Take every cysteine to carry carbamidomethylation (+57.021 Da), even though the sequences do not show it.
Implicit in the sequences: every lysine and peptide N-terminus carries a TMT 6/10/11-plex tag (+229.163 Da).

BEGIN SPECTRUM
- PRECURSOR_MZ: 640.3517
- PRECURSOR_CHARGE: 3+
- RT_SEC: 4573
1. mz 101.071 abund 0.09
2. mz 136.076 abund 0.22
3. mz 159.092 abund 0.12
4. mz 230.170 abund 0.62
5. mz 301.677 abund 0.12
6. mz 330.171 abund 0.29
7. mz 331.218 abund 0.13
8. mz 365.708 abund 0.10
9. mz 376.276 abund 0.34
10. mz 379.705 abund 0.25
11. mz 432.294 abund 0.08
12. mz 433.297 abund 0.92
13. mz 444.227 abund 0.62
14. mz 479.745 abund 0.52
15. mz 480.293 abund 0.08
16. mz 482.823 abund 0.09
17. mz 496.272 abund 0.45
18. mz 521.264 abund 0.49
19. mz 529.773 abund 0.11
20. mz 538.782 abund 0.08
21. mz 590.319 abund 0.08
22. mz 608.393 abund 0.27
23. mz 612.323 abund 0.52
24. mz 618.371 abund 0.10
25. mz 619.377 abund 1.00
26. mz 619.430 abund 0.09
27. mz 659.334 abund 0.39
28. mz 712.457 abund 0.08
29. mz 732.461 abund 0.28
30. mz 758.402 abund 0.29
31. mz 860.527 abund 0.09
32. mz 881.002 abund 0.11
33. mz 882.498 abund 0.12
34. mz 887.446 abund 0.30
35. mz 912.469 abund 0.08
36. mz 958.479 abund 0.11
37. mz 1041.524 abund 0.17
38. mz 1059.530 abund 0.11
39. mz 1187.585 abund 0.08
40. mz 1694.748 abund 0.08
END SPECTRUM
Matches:
* EHYVEATQLWGK [0.99]
Elemental formula: C83[13C]8H137N19[15N]2O24
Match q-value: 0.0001
Measured neutral mass: 1918.033 Da
Fragment matches: 376.28: y1+ +K | 433.30: y2+ +G | 619.38: y3+ +W | 732.46: y4+ +L | 860.53: y5+ +Q | 496.27: b2+ +EH | 659.33: b3+ +Y | 330.17: b3++ | 758.40: b4+ +V | 379.71: b4++ | 887.45: b5+ +E | 444.23: b5++ | 958.48: b6+ +A | 479.75: b6++ | 1059.53: b7+ +T | 1187.59: b8+ +Q | 301.68: y3-NH3++ | 1041.52: b7-H2O+ | 521.26: b7-H2O++ | 331.22: a1+ | 101.07: immonium Q | 136.08: immonium Y | 159.09: immonium W | 230.17: tag ion

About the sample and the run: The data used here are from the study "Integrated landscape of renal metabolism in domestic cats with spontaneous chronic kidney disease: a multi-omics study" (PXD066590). The sample derives from Felis catus. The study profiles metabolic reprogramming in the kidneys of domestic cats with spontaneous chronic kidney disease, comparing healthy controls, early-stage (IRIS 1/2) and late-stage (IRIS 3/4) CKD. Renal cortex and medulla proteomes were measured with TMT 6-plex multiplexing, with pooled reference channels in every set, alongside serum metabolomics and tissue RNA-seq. enzyme=trypsin. The instrument in this experiment was Orbitrap Fusion Lumos.